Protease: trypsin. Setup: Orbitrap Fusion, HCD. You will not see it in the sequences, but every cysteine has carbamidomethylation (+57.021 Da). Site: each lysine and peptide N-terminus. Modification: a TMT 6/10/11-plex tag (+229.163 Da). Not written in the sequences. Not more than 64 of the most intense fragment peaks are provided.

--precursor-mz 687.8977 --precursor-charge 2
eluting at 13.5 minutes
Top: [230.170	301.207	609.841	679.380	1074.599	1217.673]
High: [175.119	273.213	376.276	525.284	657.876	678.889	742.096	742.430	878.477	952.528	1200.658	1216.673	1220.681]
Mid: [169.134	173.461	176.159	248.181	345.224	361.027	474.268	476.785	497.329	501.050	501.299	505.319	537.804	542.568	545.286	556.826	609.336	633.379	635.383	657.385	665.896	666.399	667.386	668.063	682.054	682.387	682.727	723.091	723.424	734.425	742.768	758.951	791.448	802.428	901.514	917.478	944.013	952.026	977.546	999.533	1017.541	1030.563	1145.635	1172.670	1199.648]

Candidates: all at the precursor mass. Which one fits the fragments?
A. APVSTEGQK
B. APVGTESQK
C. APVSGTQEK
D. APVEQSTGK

C, that is, APVSGTQEK.

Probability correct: 0.90
Peak labels: 230.170 intact tag | 273.213 a1 | 301.207 b1 | 376.276 y1 | 497.329 b3 | 505.319 y2 | 537.804 y8²⁺ | 633.379 y3 | 734.425 y4 | 742.430 b6 | 791.448 y5 | 878.477 y6 | 977.546 y7 | 999.533 b8 | 1074.599 y8